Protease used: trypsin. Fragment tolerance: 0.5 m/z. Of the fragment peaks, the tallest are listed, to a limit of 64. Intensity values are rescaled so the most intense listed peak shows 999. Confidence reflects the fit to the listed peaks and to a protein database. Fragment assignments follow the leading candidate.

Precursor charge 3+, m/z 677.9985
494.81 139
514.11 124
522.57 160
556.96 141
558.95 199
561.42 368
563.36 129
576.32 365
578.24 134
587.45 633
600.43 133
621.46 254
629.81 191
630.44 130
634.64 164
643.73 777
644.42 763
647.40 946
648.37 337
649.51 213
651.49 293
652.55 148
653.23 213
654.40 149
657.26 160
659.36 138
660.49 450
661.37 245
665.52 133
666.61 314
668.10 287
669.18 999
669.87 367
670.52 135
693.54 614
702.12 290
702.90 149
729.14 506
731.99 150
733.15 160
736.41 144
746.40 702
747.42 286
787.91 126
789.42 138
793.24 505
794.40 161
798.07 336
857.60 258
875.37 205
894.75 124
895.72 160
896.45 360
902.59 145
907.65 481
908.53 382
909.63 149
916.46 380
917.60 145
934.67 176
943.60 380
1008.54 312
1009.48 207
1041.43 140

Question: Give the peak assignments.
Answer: y(6) at 647.40, b(11) 2+ or y(12) 2+ at 643.73, y(7) at 746.40, b(10) 2+ at 587.45, b(12) 2+ at 693.54, b(13) 2+ at 729.14, b(14) 2+ at 793.24, y(9) at 916.46, b(17) 2+ at 943.60, y(5) at 576.32, y(6) isotope at 648.37, y(7) isotope at 747.42, b(15) 2+ at 857.60, b(7) at 875.37, b(9) 2+ at 558.95, y(9) isotope at 917.60, b(8) 2+ at 494.81

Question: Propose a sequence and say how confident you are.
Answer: REEESDELQGLVAQETAK (99%)

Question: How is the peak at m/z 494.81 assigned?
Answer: Ion b(8) 2+ is the peak at m/z 494.81: the first 8 residues (REEESDEL), charge 2+.